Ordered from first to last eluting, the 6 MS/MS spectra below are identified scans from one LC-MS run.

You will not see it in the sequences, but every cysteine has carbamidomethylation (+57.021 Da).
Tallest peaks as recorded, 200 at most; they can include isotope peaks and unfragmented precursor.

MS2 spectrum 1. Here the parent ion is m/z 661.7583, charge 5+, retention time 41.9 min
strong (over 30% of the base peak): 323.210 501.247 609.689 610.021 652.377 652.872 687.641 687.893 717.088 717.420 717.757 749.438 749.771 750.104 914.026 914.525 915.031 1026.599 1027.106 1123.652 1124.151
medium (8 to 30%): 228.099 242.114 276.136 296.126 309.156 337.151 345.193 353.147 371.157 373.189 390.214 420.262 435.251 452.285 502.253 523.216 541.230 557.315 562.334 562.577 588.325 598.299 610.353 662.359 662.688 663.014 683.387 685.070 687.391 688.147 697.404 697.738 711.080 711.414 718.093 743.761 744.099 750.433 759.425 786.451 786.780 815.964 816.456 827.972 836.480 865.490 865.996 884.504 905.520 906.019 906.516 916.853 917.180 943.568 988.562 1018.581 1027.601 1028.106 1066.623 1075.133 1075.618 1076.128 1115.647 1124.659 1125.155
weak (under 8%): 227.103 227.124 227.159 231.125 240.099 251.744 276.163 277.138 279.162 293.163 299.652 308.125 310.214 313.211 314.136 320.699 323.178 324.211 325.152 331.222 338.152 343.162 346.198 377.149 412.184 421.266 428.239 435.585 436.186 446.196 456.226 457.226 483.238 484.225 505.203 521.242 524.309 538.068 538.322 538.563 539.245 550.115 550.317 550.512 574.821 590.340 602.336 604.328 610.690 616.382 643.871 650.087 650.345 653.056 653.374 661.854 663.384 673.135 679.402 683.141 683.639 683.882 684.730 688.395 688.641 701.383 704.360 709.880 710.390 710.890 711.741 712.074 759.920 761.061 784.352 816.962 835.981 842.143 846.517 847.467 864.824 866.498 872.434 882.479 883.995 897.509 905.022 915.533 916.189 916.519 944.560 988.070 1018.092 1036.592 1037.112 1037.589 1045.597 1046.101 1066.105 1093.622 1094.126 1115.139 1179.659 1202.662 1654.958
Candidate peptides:
- STGPSEPGAFQPPPKPVIVDKHRPVEPERR [very strong]
Molecular formula: C147H234N44O43; Explained intensity: 60%; Backbone bonds with an ion: 17 of 29
Ions assigned:
331.222: y2
557.315: y4
279.162: y4^2
882.479: y7
588.325: y9^2
652.377: y10^2
435.251: y10^3
709.880: y11^2
759.425: y12^2
815.964: y13^2
865.490: y14^2
914.026: y15^2
609.689: y15^3
1026.599: y17^2
684.730: y17^3
1075.133: y18^2
717.088: y18^3
1123.652: y19^2
749.438: y19^3
864.824: y22^3
916.189: y24^3
343.162: b4
784.352: b9
313.211: y2-H2O
701.383: y11-NH3^2
905.022: y15-H2O^2
905.520: y15-NH3^2
1018.092: y17-NH3^2
1066.105: y18-H2O^2
1066.623: y18-NH3^2
1115.139: y19-NH3^2
228.099: b3-H2O
325.152: b4-H2O
412.184: b5-H2O
541.230: b6-H2O
242.114: internal GPS
276.136: internal GAF
296.126: internal PSE-H2O
310.214: internal PVI
314.136: internal PSE
323.210: internal PPK
371.157: internal GPSE
373.189: internal FQP
420.262: internal PPPK
501.247: internal PGAFQ
524.309: internal PVIVD
539.245: internal PSEPGA
598.299: internal PGAFQP
616.382: internal PPPKPV
277.138: internal GAF isotope
324.211: internal PPK isotope
421.266: internal PPPK isotope
435.585: y10^3 isotope
502.253: internal PGAFQ isotope
610.021: y15^3 isotope
610.353: y15^3 2nd isotope
610.690: y15^3 3rd isotope
717.420: y18^3 isotope
717.757: y18^3 2nd isotope
718.093: y18^3 3rd isotope
749.771: y19^3 isotope
750.104: y19^3 2nd isotope
750.433: y19^3 3rd isotope
865.996: y14^2 isotope
866.498: y14^2 2nd isotope
906.019: y15-NH3^2 isotope
906.516: y15-NH3^2 2nd isotope
914.525: y15^2 isotope
915.031: y15^2 2nd isotope
915.533: y15^2 3rd isotope
916.519: y24^3 isotope
916.853: y24^3 2nd isotope
917.180: y24^3 3rd isotope
1027.106: y17^2 isotope
1027.601: y17^2 2nd isotope
1028.106: y17^2 3rd isotope
1124.151: y19^2 isotope
1124.659: y19^2 2nd isotope
1125.155: y19^2 3rd isotope

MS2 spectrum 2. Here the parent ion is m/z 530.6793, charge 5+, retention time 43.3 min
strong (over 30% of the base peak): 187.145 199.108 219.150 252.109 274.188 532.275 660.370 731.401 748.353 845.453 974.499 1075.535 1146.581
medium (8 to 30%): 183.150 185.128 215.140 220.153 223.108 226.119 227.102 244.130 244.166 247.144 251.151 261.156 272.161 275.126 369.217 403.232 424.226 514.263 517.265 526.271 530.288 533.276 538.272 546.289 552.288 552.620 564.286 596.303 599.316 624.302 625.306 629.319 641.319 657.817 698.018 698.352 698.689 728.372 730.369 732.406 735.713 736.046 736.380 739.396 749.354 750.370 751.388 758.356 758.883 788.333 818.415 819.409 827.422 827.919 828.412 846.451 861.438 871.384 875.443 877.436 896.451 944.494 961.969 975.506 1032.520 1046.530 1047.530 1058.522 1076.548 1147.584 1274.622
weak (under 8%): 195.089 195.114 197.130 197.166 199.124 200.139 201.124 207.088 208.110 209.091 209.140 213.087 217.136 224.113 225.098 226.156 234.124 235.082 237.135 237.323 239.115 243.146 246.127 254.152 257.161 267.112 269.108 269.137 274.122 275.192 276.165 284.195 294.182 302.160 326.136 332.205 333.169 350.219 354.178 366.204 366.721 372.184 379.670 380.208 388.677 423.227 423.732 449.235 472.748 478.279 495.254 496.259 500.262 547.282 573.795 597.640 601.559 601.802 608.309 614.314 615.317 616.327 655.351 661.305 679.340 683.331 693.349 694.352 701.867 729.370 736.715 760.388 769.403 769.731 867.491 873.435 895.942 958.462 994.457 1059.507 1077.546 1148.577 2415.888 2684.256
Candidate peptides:
- VFPTLGIMHHNKQATENAKEEVR [very strong]
Molecular formula: C115H185N35O35S; Explained intensity: 52%; Backbone bonds with an ion: 18 of 22
Ions assigned:
274.188: y2
403.232: y3
660.370: y5
731.401: y6
366.204: y6^2
845.453: y7
423.227: y7^2
974.499: y8
1075.535: y9
538.272: y9^2
1146.581: y10
573.795: y10^2
1274.622: y11
701.867: y12^2
758.883: y13^2
827.422: y14^2
895.942: y15^2
597.640: y15^3
641.319: y16^3
1046.530: y18^2
698.018: y18^3
735.713: y19^3
769.403: y20^3
247.144: b2
257.161: y2-NH3
514.263: y4-H2O
1058.522: y9-NH3
629.319: y11-NH3^2
693.349: y12-NH3^2
750.370: y13-NH3^2
818.415: y14-H2O^2
219.150: a2
187.145: internal TL-CO
197.130: internal TL-H2O
199.108: internal PT
200.139: internal AK
215.140: internal TL
224.113: internal HN-CO
243.146: internal NK
252.109: internal HN
254.152: internal TLG-H2O
269.108: internal MH
272.161: internal TLG
275.126: internal HH
369.217: internal PTLG
380.208: internal HNK
517.265: internal HHNK
220.153: a2 isotope
275.192: y2 isotope
423.732: y7^2 isotope
698.352: y18^3 isotope
698.689: y18^3 2nd isotope
732.406: y6 isotope
736.046: y19^3 isotope
736.380: y19^3 2nd isotope
736.715: y19^3 3rd isotope
769.731: y20^3 isotope
827.919: y14^2 isotope
846.451: y7 isotope
896.451: y15^2 isotope
975.506: y8 isotope
1147.584: y10 isotope
1148.577: y10 2nd isotope

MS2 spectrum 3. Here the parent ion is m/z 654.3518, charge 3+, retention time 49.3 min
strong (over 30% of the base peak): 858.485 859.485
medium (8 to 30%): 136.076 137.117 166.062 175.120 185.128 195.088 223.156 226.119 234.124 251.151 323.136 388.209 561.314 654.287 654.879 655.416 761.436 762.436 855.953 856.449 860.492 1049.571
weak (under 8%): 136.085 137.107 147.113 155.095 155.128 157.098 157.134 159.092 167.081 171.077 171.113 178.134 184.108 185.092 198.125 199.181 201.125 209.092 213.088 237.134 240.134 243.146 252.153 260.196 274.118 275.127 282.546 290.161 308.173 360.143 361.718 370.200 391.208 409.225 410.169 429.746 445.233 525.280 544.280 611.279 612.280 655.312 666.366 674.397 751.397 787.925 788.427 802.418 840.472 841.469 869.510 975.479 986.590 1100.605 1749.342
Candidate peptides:
- LHHGLTSDNKPSLSWLR [very strong]
Molecular formula: C87H137N27O25; Explained intensity: 58%; Backbone bonds with an ion: 9 of 16
Ions assigned:
175.120: y1
561.314: y4
674.397: y5
761.436: y6
858.485: y7
429.746: y7^2
986.590: y8
525.280: y14^3
855.953: y15^2
251.151: b2
388.209: b3
445.233: b4
975.479: b9
840.472: y7-H2O
841.469: y7-NH3
370.200: b3-H2O
223.156: a2
157.098: internal PS-CO
167.081: internal PS-H2O
171.113: internal GL
185.092: internal PS
195.088: internal HG
201.125: internal SL
243.146: internal NK
274.118: internal SW
275.127: internal HH
308.173: internal HGL
159.092: imm. W
252.153: b2 isotope
762.436: y6 isotope
856.449: y15^2 isotope
859.485: y7 isotope
860.492: y7 2nd isotope

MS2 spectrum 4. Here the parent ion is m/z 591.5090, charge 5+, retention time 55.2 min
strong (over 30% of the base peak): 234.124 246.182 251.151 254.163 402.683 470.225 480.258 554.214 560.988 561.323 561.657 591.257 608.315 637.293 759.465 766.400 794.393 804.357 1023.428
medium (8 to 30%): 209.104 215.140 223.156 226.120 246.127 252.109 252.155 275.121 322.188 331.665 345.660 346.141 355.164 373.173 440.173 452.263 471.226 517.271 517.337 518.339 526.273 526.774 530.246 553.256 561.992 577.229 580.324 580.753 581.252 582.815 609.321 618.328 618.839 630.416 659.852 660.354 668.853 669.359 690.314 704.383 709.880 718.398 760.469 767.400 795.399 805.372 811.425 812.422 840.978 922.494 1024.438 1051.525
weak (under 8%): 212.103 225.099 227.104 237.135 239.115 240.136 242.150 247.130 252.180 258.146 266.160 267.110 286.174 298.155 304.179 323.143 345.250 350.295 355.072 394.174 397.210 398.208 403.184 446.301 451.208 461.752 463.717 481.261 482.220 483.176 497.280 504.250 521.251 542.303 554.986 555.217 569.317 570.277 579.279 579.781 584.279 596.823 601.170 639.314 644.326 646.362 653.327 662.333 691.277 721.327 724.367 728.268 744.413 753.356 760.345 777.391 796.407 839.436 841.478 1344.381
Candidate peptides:
- LHACAHNPTGVDPRPEQWKEIATVVK [very strong]
Molecular formula: C130H205N39O38S; Explained intensity: 53%; Backbone bonds with an ion: 16 of 25
Ions assigned:
246.182: y2
345.250: y3
446.301: y4
517.337: y5
630.416: y6
759.465: y7
840.978: y14^2
560.988: y14^3
251.151: b2
322.188: b3
482.220: b4
553.256: b5
690.314: b6
345.660: b6^2
804.357: b7
402.683: b7^2
451.208: b8^2
530.246: b10^2
579.781: b11^2
637.293: b12^2
215.140: y4-NH3^2
304.179: b3-H2O
394.174: b7-NH3^2
223.156: a2
240.136: internal TGV-H2O
258.146: internal TGV
355.164: internal PEQ
373.173: internal TGVD
440.173: internal HACA
470.225: internal PTGVD
480.258: internal PRPE
483.176: internal CAHN
608.315: internal PRPEQ
794.393: internal PRPEQW
252.155: b2 isotope
403.184: b7^2 isotope
471.226: internal PTGVD isotope
481.261: internal PRPE isotope
518.339: y5 isotope
561.323: y14^3 isotope
561.657: y14^3 2nd isotope
561.992: y14^3 3rd isotope
609.321: internal PRPEQ isotope
760.469: y7 isotope
795.399: internal PRPEQW isotope
796.407: internal PRPEQW 2nd isotope
841.478: y14^2 isotope

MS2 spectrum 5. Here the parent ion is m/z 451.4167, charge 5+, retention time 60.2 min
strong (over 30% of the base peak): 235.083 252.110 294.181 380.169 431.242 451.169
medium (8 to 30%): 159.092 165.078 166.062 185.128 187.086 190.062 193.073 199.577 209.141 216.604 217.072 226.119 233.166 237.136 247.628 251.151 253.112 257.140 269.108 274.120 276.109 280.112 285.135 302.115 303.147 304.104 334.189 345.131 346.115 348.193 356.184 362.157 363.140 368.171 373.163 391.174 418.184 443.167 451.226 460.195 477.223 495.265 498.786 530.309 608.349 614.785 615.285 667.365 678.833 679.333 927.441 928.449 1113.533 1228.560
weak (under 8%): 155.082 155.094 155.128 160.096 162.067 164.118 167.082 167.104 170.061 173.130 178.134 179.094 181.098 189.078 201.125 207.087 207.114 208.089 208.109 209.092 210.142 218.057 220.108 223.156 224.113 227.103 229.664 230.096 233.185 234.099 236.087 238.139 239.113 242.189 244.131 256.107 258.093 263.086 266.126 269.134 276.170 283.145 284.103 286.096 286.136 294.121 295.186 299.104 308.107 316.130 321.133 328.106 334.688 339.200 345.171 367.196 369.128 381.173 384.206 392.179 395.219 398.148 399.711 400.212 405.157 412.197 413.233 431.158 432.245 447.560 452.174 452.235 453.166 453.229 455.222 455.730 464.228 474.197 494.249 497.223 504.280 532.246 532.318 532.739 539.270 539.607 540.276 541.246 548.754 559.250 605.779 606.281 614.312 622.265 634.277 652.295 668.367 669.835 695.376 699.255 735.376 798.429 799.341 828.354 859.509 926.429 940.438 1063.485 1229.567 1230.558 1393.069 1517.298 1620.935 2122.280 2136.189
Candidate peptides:
- NHQPCFLKDWEMHVHFK [very strong]
Molecular formula: C103H145N29O25S2; Explained intensity: 53%; Backbone bonds with an ion: 14 of 16
Ions assigned:
294.181: y2
431.242: y3
530.309: y4
667.365: y5
334.189: y5^2
399.711: y6^2
464.228: y7^2
1113.533: y8
1228.560: y9
614.785: y9^2
678.833: y10^2
735.376: y11^2
539.607: y12^3
252.110: b2
380.169: b3
477.223: b4
239.113: b4^2
276.170: y2-H2O
413.233: y3-H2O
455.222: y7-H2O^2
548.754: y8-NH3^2
605.779: y9-H2O^2
234.099: b2-H2O
235.083: b2-NH3
362.157: b3-H2O
363.140: b3-NH3
460.195: b4-NH3
224.113: a2
209.141: internal HV-CO
226.119: internal QP
230.096: internal PC-CO
237.136: internal HV
242.189: internal LK
244.131: internal KD
257.140: internal HF-CO
258.093: internal PC
266.126: internal HQ
269.108: internal MH
274.120: internal DW-CO
280.112: internal CF-CO
285.135: internal HF
302.115: internal DW
308.107: internal CF
316.130: internal WE
384.206: internal VHF
398.148: internal EMH
405.157: internal PCF
431.158: internal DWE
504.280: internal FLKD
559.250: internal KDWE
159.092: imm. W
160.096: imm. W isotope
210.142: internal HV-CO isotope
236.087: b2-NH3 isotope
238.139: internal HV isotope
253.112: b2 isotope
286.136: internal HF isotope
295.186: y2 isotope
334.688: y5^2 isotope
381.173: b3 isotope
432.245: y3 isotope
606.281: y9-H2O^2 isotope
615.285: y9^2 isotope
668.367: y5 isotope
679.333: y10^2 isotope
1229.567: y9 isotope

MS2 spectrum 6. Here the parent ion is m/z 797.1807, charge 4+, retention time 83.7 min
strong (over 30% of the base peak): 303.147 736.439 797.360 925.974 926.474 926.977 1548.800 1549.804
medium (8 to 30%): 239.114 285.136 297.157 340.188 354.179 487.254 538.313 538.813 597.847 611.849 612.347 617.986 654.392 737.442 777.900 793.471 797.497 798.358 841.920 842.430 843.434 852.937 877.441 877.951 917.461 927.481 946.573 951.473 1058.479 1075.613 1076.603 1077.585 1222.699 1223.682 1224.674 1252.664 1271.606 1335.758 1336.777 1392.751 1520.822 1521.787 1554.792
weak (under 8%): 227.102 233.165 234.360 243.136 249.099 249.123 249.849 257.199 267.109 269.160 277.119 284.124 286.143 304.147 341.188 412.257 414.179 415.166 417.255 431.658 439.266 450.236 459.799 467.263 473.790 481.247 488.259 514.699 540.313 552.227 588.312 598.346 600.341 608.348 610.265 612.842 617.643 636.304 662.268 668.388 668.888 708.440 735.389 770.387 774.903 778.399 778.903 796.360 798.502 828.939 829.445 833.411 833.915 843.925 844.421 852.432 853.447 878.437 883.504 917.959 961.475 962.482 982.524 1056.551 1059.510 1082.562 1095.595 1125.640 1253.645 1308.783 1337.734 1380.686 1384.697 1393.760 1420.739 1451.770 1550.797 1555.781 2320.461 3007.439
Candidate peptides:
- KKGPEPVPLEFIPAQGLLGRPGELCAQHF [very strong]
Molecular formula: C146H229N39O39S; Explained intensity: 57%; Backbone bonds with an ion: 16 of 28
Ions assigned:
303.147: y2
662.268: y5
1058.479: y9
1271.606: y11
636.304: y11^2
1384.697: y12
1554.792: y14
777.900: y14^2
841.920: y15^2
877.441: y16^2
925.974: y17^2
617.643: y17^3
982.524: y18^2
257.199: b2
540.313: b5
736.439: b7
417.255: b8^2
946.573: b9
473.790: b9^2
1075.613: b10
538.313: b10^2
1222.699: b11
611.849: b11^2
1335.758: b12
668.388: b12^2
285.136: y2-H2O
414.179: y3-NH3
833.411: y15-NH3^2
917.461: y17-NH3^2
1520.822: y28-NH3^2
708.440: a7
227.102: internal PE
243.136: internal LE
249.123: internal EF-CO
277.119: internal EF
284.124: internal GPE
297.157: internal PAQ
340.188: internal PLE
354.179: internal PAQG
412.257: internal QGLL
467.263: internal PAQGL
487.254: internal PLEF
600.341: internal PLEFI
304.147: y2 isotope
341.188: internal PLE isotope
488.259: internal PLEF isotope
538.813: b10^2 isotope
612.347: b11^2 isotope
668.888: b12^2 isotope
737.442: b7 isotope
778.399: y14^2 isotope
778.903: y14^2 2nd isotope
833.915: y15-NH3^2 isotope
917.959: y17-NH3^2 isotope
926.474: y17^2 isotope
926.977: y17^2 2nd isotope
927.481: y17^2 3rd isotope

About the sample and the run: Organism(s): Homo sapiens. Experimental condition: material: cultured colon cancer cells; method: Q Exactive LC-MS/MS. How were the ions fragmented? By HCD.